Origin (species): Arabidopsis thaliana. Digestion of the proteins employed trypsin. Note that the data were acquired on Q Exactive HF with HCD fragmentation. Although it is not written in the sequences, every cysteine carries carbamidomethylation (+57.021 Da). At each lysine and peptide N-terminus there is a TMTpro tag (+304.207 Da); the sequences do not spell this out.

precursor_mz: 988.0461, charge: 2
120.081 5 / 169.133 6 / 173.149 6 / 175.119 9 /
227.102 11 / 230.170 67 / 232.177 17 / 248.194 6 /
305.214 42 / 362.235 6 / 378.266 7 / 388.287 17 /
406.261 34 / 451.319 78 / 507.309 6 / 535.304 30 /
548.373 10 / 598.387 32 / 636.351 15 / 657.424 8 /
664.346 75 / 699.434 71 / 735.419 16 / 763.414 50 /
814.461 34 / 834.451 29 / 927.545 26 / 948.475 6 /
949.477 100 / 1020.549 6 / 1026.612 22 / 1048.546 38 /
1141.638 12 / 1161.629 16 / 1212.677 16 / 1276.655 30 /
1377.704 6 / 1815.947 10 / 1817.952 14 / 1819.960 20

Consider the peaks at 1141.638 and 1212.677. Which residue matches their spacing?
The spacing of 71.039 matches alanine (A), whose residue mass is 71.037.

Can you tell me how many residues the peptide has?
12 amino acid residues.

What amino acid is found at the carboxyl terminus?
It is lysine (K).

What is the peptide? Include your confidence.
TEEVADVLDTFK
Match confidence: 0.99

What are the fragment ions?
| m/z | ion |
|---|---|
| 949.477 | b6 |
| 451.319 | y1 |
| 664.346 | b3 |
| 699.434 | y3 |
| 763.414 | b4 |
| 305.214 | intact tag |
| 1048.546 | b7 |
| 814.461 | y4 |
| 406.261 | b1 |
| 598.387 | y2 |
| 535.304 | b2 |
| 1276.655 | b9 |
| 834.451 | b5 |
| 927.545 | y5 |
| 1026.612 | y6 |
| 735.419 | a4 |
| 1161.629 | b8 |
| 1212.677 | y8 |
| 636.351 | a3 |
| 1141.638 | y7 |
| 378.266 | a1 |
| 507.309 | a2 |
| 1377.704 | b10 |
| 1020.549 | a7 |
| 120.081 | immonium F |